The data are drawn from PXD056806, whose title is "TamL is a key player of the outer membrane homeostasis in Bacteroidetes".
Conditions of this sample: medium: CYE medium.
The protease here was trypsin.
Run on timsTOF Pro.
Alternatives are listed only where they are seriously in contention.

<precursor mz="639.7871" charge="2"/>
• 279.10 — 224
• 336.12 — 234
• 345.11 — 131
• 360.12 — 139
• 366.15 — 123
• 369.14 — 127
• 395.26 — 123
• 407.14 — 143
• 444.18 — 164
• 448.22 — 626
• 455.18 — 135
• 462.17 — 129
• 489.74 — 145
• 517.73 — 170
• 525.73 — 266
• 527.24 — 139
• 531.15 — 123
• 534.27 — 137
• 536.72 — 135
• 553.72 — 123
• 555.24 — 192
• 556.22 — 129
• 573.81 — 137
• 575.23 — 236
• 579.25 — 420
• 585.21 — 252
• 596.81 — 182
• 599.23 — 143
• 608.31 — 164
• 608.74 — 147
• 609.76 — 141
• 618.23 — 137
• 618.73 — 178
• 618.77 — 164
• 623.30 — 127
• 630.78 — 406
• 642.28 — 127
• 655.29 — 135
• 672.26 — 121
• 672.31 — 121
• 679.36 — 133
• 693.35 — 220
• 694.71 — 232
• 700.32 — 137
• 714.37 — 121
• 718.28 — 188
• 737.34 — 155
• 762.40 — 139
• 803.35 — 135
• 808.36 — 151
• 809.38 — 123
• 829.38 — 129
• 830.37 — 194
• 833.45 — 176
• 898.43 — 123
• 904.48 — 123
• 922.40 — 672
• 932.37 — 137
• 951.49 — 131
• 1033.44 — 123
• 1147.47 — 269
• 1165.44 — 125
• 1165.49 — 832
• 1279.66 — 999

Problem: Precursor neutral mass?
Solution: Applying (m/z − 1.00728) × 2 yields 1277.560 Da.

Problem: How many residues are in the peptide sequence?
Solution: 10 residues long.

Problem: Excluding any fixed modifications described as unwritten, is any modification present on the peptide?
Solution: No, none.

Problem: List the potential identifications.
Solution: IDQDDIMWDK, 99%

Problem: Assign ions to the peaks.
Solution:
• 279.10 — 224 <none>
• 336.12 — 234 <none>
• 345.11 — 131 <none>
• 360.12 — 139 <none>
• 366.15 — 123 <none>
• 369.14 — 127 <none>
• 395.26 — 123 <none>
• 407.14 — 143 <none>
• 444.18 — 164 <none>
• 448.22 — 626 <y3>
• 455.18 — 135 <b4-17>
• 462.17 — 129 <none>
• 489.74 — 145 <none>
• 517.73 — 170 <none>
• 525.73 — 266 <y8^2+>
• 527.24 — 139 <none>
• 531.15 — 123 <none>
• 534.27 — 137 <none>
• 536.72 — 135 <none>
• 553.72 — 123 <none>
• 555.24 — 192 <none>
• 556.22 — 129 <none>
• 573.81 — 137 <none>
• 575.23 — 236 <none>
• 579.25 — 420 <y4>
• 585.21 — 252 <none>
• 596.81 — 182 <none>
• 599.23 — 143 <none>
• 608.31 — 164 <none>
• 608.74 — 147 <none>
• 609.76 — 141 <none>
• 618.23 — 137 <none>
• 618.73 — 178 <none>
• 618.77 — 164 <none>
• 623.30 — 127 <none>
• 630.78 — 406 <precursor-18^2+>
• 642.28 — 127 <none>
• 655.29 — 135 <none>
• 672.26 — 121 <none>
• 672.31 — 121 <none>
• 679.36 — 133 <none>
• 693.35 — 220 <none>
• 694.71 — 232 <none>
• 700.32 — 137 <b6>
• 714.37 — 121 <none>
• 718.28 — 188 <none>
• 737.34 — 155 <none>
• 762.40 — 139 <none>
• 803.35 — 135 <none>
• 808.36 — 151 <none>
• 809.38 — 123 <none>
• 829.38 — 129 <none>
• 830.37 — 194 <none>
• 833.45 — 176 <none>
• 898.43 — 123 <none>
• 904.48 — 123 <none>
• 922.40 — 672 <y7>
• 932.37 — 137 <none>
• 951.49 — 131 <none>
• 1033.44 — 123 <y8-17>
• 1147.47 — 269 <y9-18>
• 1165.44 — 125 <none>
• 1165.49 — 832 <y9>
• 1279.66 — 999 <none>